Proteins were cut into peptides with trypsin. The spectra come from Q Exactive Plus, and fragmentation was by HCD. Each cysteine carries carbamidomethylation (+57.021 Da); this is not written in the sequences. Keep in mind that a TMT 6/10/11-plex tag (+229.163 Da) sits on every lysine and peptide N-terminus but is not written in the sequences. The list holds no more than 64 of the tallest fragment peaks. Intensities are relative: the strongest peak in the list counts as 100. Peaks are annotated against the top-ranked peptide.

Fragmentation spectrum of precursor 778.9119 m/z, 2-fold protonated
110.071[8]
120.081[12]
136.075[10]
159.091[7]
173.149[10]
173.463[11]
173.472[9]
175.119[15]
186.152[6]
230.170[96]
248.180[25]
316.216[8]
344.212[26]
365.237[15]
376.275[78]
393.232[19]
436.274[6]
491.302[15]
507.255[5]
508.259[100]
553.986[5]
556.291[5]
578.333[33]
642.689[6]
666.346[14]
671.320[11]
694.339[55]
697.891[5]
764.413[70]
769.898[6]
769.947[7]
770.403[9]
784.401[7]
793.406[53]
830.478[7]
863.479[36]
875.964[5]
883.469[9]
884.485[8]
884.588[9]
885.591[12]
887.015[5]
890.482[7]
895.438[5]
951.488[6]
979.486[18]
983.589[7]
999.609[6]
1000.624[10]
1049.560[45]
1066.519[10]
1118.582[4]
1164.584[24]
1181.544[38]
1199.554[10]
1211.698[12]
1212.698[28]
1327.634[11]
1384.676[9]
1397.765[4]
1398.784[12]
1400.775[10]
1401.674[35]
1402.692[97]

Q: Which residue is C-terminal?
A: K, that is, lysine.

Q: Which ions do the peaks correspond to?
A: y1 +K at 376.28; y2 +D at 491.30; y3 +S at 578.33; y4 +W at 764.41; y5 +V at 863.48; y6 +W at 1049.56; y7 +D at 1164.58; b1 +Y at 393.23; b2 +D at 508.26; b3 +W at 694.34; b4 +V at 793.41; b5 +W at 979.49; b6 +S at 1066.52; b7 +D at 1181.54; a1 at 365.24; a3 at 666.35; a5 at 951.49; precursor-H2O 2+ at 769.90; precursor-NH3 2+ at 770.40; imm. Y at 136.08; imm. W at 159.09; intact tag at 230.17

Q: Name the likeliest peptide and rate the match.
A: YDWVWSDK (high, 99%)
Probably co-isolated: NPDDIVITLAVR (2+), giving y1 at 175.12; b3 at 556.29; b4 at 671.32; b5 at 784.40; b6 at 883.47; y8 at 884.59; y11 at 1211.70